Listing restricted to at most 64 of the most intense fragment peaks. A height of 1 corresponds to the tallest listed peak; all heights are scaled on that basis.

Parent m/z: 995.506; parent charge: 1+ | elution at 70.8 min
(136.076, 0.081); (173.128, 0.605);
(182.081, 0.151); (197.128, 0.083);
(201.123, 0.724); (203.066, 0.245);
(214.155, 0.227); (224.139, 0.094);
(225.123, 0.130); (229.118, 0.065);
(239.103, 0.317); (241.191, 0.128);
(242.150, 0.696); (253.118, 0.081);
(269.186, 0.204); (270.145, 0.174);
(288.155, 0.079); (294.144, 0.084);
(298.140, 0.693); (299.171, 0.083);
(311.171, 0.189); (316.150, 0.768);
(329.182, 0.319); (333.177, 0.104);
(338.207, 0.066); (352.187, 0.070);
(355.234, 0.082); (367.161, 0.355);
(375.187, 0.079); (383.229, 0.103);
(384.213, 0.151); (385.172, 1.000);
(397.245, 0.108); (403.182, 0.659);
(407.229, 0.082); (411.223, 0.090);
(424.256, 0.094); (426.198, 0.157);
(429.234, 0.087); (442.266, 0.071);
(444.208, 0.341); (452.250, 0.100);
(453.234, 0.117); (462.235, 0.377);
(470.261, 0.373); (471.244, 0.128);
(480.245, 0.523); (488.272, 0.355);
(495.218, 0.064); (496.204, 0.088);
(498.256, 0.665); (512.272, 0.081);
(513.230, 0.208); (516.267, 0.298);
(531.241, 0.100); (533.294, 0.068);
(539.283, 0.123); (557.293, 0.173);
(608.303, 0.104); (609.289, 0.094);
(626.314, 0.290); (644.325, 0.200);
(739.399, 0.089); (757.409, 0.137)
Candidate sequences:
1. SIDSLQLGY (prob. 99%)
Monoisotopic mass: 994.4971 Da; Share of listed intensity explained: 67%; Backbone bonds with an ion: 7 of 8; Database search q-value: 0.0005; Taxon: Homo sapiens; Order not shown by the fragments: S1-I2
Peaks accounted for:
(136.076, 0.081) = imm Y; (173.128, 0.605) = a2;
(182.081, 0.151) = y1; (197.128, 0.083) = unassigned;
(201.123, 0.724) = b2; (203.066, 0.245) = internal DS;
(214.155, 0.227) = internal LQ-CO; (224.139, 0.094) = unassigned;
(225.123, 0.130) = unassigned; (229.118, 0.065) = internal ID;
(239.103, 0.317) = y2; (241.191, 0.128) = unassigned;
(242.150, 0.696) = internal LQ; (253.118, 0.081) = unassigned;
(269.186, 0.204) = unassigned; (270.145, 0.174) = unassigned;
(288.155, 0.079) = a3; (294.144, 0.084) = unassigned;
(298.140, 0.693) = unassigned; (299.171, 0.083) = internal QLG;
(311.171, 0.189) = internal SLQ-H2O; (316.150, 0.768) = b3;
(329.182, 0.319) = internal SLQ; (333.177, 0.104) = unassigned;
(338.207, 0.066) = unassigned; (352.187, 0.070) = y3;
(355.234, 0.082) = internal LQL; (367.161, 0.355) = unassigned;
(375.187, 0.079) = a4; (383.229, 0.103) = unassigned;
(384.213, 0.151) = unassigned; (385.172, 1.000) = b4-H2O;
(397.245, 0.108) = unassigned; (403.182, 0.659) = b4;
(407.229, 0.082) = unassigned; (411.223, 0.090) = unassigned;
(424.256, 0.094) = unassigned; (426.198, 0.157) = unassigned;
(429.234, 0.087) = internal IDSL; (442.266, 0.071) = internal SLQL;
(444.208, 0.341) = internal DSLQ; (452.250, 0.100) = unassigned;
(453.234, 0.117) = unassigned; (462.235, 0.377) = y4-H2O;
(470.261, 0.373) = unassigned; (471.244, 0.128) = unassigned;
(480.245, 0.523) = y4; (488.272, 0.355) = a5;
(495.218, 0.064) = unassigned; (496.204, 0.088) = unassigned;
(498.256, 0.665) = b5-H2O; (512.272, 0.081) = unassigned;
(513.230, 0.208) = unassigned; (516.267, 0.298) = b5;
(531.241, 0.100) = unassigned; (533.294, 0.068) = unassigned;
(539.283, 0.123) = unassigned; (557.293, 0.173) = unassigned;
(608.303, 0.104) = unassigned; (609.289, 0.094) = unassigned;
(626.314, 0.290) = b6-H2O; (644.325, 0.200) = b6;
(739.399, 0.089) = b7-H2O; (757.409, 0.137) = b7

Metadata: Material from Homo sapiens was analysed. Experimental condition: extract: HLA-I bound peptides (immunoprecipitation). The analysis was done without digesting the sample with a protease. Mass spectrometer Orbitrap Fusion Lumos, fragmentation HCD.